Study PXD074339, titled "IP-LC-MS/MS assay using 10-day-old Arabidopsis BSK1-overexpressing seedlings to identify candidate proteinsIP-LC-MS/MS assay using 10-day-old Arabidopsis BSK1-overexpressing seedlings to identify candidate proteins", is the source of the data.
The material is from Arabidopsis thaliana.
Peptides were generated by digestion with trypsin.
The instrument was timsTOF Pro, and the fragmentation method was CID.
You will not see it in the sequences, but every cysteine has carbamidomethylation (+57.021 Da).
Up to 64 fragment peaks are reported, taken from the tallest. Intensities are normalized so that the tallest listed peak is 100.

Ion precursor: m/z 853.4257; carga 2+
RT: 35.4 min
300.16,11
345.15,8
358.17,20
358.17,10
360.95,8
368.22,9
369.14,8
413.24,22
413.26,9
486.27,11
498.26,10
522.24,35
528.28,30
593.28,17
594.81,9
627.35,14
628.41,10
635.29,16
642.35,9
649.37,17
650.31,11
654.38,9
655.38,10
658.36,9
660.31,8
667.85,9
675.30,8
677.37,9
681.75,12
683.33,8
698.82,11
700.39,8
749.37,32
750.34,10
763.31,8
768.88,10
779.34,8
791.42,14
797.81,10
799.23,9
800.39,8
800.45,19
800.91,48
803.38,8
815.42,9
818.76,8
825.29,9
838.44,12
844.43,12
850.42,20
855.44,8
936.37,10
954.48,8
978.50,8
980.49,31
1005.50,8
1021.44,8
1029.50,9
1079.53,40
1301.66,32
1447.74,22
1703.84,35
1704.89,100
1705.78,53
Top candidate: AVIEDVTQTVGANTCK
ID confidence: 99%
Lower-ranked matches: n/a
PTMs: only the fixed ones
Chemical formula: C70H120N20O27S
Calculated monoisotopic mass: 1704.8352 Da
Error: +0.9 ppm
Matched intensity: 26%
Backbone bonds with an ion: 8 of 15
Residues the ladder does not order: A1-E4, T7-Q8, N13-K16
Annotation:
358.17	internal IED
413.24	b4
522.24	y4
528.28	b5
593.28	y5
627.35	b6
650.31	y6
749.37	y7
838.44	b8-H2O
844.43	precursor-H2O^2
850.42	y8
1079.53	y10